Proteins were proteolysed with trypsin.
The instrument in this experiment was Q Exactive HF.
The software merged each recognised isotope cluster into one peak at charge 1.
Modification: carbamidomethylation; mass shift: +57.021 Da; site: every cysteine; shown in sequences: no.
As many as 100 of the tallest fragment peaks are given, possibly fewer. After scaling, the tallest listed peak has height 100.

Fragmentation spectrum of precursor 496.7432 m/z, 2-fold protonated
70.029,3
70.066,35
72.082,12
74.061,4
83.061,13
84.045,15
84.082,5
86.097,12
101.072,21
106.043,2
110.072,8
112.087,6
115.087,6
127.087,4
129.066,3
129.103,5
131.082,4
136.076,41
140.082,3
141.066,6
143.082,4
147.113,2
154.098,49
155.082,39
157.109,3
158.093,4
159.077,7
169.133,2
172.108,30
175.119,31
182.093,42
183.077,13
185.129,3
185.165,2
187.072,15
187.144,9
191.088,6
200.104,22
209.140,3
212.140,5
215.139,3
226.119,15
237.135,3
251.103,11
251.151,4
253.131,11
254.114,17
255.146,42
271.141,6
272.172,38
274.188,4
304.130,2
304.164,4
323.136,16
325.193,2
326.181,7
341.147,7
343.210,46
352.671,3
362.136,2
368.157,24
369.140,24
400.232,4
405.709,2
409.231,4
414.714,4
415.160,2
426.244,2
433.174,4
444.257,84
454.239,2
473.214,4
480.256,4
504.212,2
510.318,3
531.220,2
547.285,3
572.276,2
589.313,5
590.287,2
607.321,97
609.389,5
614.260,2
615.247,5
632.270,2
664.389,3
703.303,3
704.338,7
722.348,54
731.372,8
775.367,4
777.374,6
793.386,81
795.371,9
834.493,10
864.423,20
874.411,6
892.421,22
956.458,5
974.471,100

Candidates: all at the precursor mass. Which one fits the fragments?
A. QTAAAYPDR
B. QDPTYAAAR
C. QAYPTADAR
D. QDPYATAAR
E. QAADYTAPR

Answer E: QAADYTAPR.

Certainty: 0.99
Ion assignments: 175.119 y1+, 272.172 y2+, 343.210 y3+, 444.257 y4+, 607.321 y5+, 304.164 y5++, 722.348 y6+, 793.386 y7+, 864.423 y8+, 200.104 b2+, 271.141 b3+, 157.109 y1-H2O+, 158.093 y1-NH3+, 255.146 y2-NH3+, 326.181 y3-NH3+, 426.244 y4-H2O+, 589.313 y5-H2O+, 704.338 y6-H2O+, 352.671 y6-H2O++, 182.093 b2-H2O+, 183.077 b2-NH3+, 253.131 b3-H2O+, 254.114 b3-NH3+, 368.157 b4-H2O+, 369.140 b4-NH3+, 531.220 b5-H2O+, 632.270 b6-H2O+, 703.303 b7-H2O+, 101.072 a1+, 172.108 a2+, 115.087 AA-CO internal, 143.082 AA internal, 159.077 AD-CO internal, 187.072 AD internal, 70.066 immonium P, 74.061 immonium T, 84.045 immonium Q-NH3, 112.087 immonium R-NH3, 136.076 immonium Y